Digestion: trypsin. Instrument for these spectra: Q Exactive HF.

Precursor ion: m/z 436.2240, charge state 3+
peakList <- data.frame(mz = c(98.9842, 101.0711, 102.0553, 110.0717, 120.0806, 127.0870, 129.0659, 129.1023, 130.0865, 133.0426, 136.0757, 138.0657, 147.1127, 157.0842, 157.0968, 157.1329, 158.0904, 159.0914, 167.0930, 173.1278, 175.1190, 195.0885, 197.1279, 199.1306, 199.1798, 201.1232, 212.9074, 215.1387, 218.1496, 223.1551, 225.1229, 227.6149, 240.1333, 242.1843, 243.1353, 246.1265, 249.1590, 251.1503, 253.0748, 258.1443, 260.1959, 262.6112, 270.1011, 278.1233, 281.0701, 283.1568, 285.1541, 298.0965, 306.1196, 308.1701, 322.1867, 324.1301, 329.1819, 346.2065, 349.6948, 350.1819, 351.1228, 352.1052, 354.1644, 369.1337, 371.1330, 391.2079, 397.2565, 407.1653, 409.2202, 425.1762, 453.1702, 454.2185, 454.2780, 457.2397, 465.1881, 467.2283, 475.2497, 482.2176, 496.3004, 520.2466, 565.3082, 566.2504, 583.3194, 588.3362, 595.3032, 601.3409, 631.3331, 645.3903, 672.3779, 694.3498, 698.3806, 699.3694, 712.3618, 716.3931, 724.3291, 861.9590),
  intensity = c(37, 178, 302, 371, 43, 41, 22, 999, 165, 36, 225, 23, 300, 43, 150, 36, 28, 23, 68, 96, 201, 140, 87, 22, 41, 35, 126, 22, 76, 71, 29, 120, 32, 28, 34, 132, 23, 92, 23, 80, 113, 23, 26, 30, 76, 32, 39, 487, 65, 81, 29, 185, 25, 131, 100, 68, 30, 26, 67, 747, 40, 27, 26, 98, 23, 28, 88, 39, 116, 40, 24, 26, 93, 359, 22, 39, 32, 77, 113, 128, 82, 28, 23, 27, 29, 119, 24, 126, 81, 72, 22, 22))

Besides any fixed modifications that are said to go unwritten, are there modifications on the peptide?
Yes, it is modified: carbamidomethylation on C1.

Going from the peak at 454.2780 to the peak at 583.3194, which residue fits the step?
The gap equals 129.0414 and corresponds to glutamate (E), which has a residue mass of 129.0426.

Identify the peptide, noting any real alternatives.
1. C(cam)HAIIEEGHIK - 0.99

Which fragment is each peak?
imm E	102.0553
imm H	110.0717
y1-H2O	129.1023
y1-NH3	130.0865
a1	133.0426
y1	147.1127
y3^2	199.1306
y2-H2O	242.1843
y2	260.1959
a2	270.1011
y5-H2O^2	283.1568
b2	298.0965
int. EGH-H2O	306.1196
int. GHI	308.1701
int. HAI	322.1867
int. EGH	324.1301
b3-H2O	351.1228
b3	369.1337
y3	397.2565
int. EEGH	453.1702
y4	454.2780
b4	482.2176
y5-H2O	565.3082
y5	583.3194
b5	595.3032
y6-H2O	694.3498
y6	712.3618

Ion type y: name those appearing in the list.
y1, y2, y3, y4, y5 and y6.

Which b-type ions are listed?
b2, b3, b4 and b5.

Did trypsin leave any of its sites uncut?
None.

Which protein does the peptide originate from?
LIM zinc-binding domain-containing protein (DPMN_151155, A0A9D4J712), residues 1958 to 1968; number of other genes with the same peptide: 1.